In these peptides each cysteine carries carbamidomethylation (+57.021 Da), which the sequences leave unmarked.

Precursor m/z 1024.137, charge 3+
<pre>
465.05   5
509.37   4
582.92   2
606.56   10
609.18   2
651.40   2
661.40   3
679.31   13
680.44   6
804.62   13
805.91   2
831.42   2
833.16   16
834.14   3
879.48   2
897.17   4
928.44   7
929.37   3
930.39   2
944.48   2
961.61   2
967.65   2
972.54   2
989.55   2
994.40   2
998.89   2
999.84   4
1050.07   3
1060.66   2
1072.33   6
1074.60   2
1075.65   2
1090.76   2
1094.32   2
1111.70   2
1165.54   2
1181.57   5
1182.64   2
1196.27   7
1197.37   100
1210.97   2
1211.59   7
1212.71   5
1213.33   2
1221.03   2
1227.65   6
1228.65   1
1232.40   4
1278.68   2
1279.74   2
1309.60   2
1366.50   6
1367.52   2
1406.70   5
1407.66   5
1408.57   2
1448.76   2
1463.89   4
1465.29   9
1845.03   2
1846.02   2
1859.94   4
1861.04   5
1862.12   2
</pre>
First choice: GLP[Oxidation]GPP[Oxidation]GAP[Oxidation]GPQGFQGPP[Oxidation]GEPGEPGGSGPM[Oxidation]GPR (40%)
Observed mass: 3069.389 Da
Peak identities: 606.56 -> y13^2, 651.40 -> a8, 661.40 -> b8-H2O, 679.31 -> b8, 680.44 -> b8 M+1, 804.62 -> y17^2, 833.16 -> y18^2, 897.17 -> y19^2, 1074.60 -> b12, 1211.59 -> y13, 1212.71 -> y13 M+1, 1221.03 -> b27^2, 1278.68 -> b14, 1279.74 -> b14 M+1, 1406.70 -> b15, 1407.66 -> b15 M+1, 1859.94 -> b20, 1861.04 -> b20 M+1

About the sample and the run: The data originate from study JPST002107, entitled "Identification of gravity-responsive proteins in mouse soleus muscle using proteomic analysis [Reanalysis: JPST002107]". The sample was taken from Mus musculus. Sample details: strain: C57BL/6J; material: soleus muscle; treatment: hypergravity. The digest was prepared with trypsin. These spectra were measured on LTQ Orbitrap Elite. MS2 resolution: low (0.5 m/z tolerance).